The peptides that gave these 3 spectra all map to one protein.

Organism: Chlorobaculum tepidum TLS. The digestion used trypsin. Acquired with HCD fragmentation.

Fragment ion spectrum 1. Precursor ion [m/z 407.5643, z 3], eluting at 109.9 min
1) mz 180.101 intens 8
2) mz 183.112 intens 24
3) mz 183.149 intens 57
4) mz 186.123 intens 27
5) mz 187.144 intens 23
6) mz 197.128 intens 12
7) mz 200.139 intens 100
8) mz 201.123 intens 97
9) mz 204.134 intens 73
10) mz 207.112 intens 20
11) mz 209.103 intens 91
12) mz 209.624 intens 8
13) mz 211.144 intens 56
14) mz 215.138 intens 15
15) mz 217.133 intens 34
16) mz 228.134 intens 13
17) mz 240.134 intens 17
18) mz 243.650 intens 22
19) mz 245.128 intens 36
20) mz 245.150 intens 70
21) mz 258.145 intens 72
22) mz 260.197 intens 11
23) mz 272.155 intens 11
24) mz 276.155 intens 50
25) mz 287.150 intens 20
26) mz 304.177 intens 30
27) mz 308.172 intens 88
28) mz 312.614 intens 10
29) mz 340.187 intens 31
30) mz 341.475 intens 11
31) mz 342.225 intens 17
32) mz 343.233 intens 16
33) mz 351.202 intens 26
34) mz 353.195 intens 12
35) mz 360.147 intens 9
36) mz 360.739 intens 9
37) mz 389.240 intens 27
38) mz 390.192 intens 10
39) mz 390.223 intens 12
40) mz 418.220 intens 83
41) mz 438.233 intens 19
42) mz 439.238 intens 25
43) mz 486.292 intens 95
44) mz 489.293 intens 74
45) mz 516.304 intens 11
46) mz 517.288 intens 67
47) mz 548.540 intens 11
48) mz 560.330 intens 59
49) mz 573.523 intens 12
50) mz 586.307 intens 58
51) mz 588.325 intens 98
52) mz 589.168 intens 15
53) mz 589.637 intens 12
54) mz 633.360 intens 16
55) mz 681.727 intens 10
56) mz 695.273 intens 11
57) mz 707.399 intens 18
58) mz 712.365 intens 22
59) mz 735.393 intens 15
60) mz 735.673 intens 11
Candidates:
#1 FRNVAFPLEK (confidence 0.99)
Ions assigned: 243.650 -> y4(2+) | 258.145 -> y2-H2O | 276.155 -> y2 | 287.150 -> b2-NH3 | 304.177 -> b2 | 340.187 -> internal PLE | 389.240 -> y3 | 390.223 -> a3 | 418.220 -> b3 | 486.292 -> y4 | 489.293 -> a4 | 517.288 -> b4 | 560.330 -> a5 | 588.325 -> b5 | 633.360 -> y5 | 707.399 -> a6 | 735.393 -> b6

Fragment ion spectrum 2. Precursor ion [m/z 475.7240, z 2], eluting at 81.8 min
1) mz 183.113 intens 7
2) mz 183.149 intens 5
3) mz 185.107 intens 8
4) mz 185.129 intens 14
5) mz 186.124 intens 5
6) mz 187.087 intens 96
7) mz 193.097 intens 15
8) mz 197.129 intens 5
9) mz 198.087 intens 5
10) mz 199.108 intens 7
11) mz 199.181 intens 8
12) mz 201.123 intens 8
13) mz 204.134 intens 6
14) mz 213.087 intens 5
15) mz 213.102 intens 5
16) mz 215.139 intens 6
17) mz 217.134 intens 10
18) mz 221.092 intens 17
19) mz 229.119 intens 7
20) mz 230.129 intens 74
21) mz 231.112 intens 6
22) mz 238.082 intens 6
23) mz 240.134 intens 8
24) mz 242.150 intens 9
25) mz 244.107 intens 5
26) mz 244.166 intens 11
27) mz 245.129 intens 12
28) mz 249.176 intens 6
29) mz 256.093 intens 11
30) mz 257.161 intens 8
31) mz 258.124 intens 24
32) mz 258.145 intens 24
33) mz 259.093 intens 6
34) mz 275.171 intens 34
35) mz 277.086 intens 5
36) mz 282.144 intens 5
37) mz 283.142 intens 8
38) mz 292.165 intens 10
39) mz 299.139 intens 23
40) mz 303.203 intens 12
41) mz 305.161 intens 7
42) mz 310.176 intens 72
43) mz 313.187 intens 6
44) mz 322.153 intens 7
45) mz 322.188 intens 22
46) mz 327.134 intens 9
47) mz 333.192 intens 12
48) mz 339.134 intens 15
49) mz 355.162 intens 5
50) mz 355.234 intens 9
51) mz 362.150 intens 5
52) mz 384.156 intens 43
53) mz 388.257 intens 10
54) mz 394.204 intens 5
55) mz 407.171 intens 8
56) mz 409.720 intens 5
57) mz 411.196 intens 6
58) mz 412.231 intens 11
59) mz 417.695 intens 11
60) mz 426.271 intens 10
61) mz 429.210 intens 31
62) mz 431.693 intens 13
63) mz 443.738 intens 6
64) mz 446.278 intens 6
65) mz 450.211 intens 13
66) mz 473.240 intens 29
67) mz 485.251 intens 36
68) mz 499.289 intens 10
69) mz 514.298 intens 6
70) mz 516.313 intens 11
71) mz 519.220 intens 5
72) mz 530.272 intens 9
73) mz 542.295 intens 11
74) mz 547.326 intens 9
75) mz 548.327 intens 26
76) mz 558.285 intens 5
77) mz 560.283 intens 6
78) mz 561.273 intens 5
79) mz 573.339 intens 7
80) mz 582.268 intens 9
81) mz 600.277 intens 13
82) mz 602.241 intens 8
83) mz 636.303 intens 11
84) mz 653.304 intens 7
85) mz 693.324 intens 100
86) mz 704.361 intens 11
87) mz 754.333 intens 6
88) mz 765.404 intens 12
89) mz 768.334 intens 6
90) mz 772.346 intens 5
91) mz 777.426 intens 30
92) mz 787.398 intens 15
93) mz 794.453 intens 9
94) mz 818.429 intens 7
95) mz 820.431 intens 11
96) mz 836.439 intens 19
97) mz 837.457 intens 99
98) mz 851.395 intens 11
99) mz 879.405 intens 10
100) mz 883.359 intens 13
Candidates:
#1 AWGYYYK (confidence 0.99)
Ions assigned: 230.129 -> a2 | 258.124 -> b2 | 292.165 -> y2-H2O | 310.176 -> y2 | 384.156 -> internal GYY | 407.171 -> internal WGY | 431.693 -> y6-NH3(2+) | 473.240 -> y3 | 636.303 -> y4 | 693.324 -> y5 | 879.405 -> y6

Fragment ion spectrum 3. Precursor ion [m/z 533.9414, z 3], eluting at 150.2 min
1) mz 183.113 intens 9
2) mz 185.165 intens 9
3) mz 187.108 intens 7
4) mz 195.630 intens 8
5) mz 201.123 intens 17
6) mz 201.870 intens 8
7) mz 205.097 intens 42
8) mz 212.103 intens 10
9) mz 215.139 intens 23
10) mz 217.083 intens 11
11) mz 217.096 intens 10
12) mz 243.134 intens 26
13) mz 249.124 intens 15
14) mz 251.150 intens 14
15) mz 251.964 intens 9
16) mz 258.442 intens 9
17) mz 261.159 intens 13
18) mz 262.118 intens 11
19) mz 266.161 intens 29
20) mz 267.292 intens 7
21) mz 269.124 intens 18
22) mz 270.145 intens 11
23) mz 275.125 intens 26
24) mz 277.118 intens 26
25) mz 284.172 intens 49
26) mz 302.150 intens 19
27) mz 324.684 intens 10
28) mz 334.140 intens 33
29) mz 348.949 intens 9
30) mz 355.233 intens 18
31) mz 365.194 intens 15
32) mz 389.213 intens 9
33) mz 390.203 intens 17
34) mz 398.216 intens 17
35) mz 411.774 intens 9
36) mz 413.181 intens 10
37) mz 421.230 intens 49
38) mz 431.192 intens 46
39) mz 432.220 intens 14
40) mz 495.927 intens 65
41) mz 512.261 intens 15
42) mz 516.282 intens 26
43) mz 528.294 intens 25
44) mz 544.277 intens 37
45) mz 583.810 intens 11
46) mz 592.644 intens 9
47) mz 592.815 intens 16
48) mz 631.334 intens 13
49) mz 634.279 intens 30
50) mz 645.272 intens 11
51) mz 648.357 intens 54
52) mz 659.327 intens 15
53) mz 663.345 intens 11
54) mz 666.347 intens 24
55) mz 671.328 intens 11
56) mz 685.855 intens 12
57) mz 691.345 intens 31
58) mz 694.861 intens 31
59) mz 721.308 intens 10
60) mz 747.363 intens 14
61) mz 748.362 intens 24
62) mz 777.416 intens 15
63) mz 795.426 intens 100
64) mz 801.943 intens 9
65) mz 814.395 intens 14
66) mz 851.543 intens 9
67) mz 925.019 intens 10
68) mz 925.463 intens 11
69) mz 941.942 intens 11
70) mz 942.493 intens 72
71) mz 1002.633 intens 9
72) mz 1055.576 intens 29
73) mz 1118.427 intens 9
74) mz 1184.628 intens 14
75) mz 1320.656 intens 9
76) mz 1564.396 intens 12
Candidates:
#1 GGPGFELFFNLHHK (confidence 0.99)
Ions assigned: 212.103 -> b3 | 266.161 -> y2-H2O | 269.124 -> b4 | 284.172 -> y2 | 302.150 -> internal PGF | 324.684 -> y5(2+) | 334.140 -> internal GFE | 365.194 -> internal NLH | 390.203 -> internal FEL | 398.216 -> y6(2+) | 421.230 -> y3 | 431.192 -> internal PGFE | 495.927 -> y12(3+) | 512.261 -> internal FNLH | 528.294 -> y8(2+) | 544.277 -> internal PGFEL | 583.810 -> y9-H2O(2+) | 592.815 -> y9(2+) | 631.334 -> y5-NH3 | 648.357 -> y5 | 666.347 -> y10(2+) | 685.855 -> y11-H2O(2+) | 691.345 -> internal PGFELF | 694.861 -> y11(2+) | 795.426 -> y6 | 925.463 -> y7-NH3 | 942.493 -> y7 | 1055.576 -> y8 | 1184.628 -> y9

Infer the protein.
Sulfide-quinone reductase (CT1087, Q8KDG3).

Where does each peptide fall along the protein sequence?
FRNVAFPLEK (52-61), GGPGFELFFNLHHK (160-173), AWGYYYK (371-377).

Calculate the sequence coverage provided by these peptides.
The protein has 390 residues and they cover 31 of them (8%).